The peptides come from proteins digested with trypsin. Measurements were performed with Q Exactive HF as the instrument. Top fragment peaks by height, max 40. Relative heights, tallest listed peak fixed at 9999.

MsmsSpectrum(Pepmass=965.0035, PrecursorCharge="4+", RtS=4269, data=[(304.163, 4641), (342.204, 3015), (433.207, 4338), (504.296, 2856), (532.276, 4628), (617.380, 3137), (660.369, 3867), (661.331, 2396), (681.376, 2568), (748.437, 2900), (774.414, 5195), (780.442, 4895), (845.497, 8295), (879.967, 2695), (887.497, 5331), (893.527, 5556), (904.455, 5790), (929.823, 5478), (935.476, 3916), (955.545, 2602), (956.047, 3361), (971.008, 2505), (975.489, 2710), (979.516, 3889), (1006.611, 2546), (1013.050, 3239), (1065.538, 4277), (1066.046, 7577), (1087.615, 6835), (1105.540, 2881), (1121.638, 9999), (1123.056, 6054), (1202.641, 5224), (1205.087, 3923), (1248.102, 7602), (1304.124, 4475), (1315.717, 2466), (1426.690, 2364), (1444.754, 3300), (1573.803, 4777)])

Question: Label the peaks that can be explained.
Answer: 304.163: y2; 433.207: y3; 532.276: y4; 660.369: y5; 774.414: y6; 887.497: y7; 1087.615: y9; 1202.641: y10; 1315.717: y11; 1573.803: y13; 879.967: y15++; 979.516: y17++; 1065.538: y19++; 1123.056: y20++; 1248.102: y22++; 681.376: b6; 780.442: b7; 893.527: b8; 1006.611: b9; 1121.638: b10; 935.476: y16-NH3++; 971.008: y17-NH3++; 342.204: internal-LLD; 504.296: internal-PHGLV; 617.380: internal-PHGLVL; 1066.046: y19++ isotope

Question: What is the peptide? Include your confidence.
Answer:
* IYPHGLVLLDLQSYDGDAQGKEEIDSILNKVEER [99%]

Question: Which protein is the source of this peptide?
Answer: Spermine synthase (SMS, P52788), residues 63 to 96.

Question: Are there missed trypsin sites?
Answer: The number of missed sites is 2: after K21 and K30.